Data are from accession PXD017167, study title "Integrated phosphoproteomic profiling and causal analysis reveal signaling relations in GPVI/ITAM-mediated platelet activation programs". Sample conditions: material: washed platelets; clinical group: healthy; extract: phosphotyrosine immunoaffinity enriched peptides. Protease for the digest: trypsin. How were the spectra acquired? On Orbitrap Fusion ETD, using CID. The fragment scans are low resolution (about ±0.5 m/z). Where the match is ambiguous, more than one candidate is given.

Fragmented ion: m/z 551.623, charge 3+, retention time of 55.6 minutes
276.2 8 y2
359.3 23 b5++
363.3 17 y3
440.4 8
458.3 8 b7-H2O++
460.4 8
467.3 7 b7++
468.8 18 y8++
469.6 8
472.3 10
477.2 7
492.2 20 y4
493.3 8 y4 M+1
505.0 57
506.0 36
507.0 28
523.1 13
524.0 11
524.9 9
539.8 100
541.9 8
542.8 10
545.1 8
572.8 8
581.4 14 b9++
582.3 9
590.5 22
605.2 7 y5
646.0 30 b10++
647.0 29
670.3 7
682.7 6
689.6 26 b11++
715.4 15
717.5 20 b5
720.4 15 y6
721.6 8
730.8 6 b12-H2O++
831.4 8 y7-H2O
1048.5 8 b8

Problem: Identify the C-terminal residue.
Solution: Arginine (R).

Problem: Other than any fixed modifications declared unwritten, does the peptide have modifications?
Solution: Yes, the peptide has a TMT 6/10/11-plex tag on the N-terminus.

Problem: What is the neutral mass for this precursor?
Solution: M = (m/z − 1.00728) × 3 = 1651.847 Da.

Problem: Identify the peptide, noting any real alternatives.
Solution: (tmt)-TVSSLSEDLESTR (confidence 99%)

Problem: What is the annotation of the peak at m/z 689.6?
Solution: m/z 689.6: b11++, the first 11 residues (TVSSLSEDLES), charge 2+.

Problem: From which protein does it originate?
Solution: Multimerin-1 (MMRN1, Q13201), residues 412 to 424.

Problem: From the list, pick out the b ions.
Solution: b5, b7, b8, b9, b10 and b11.

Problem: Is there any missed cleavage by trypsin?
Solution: No, none.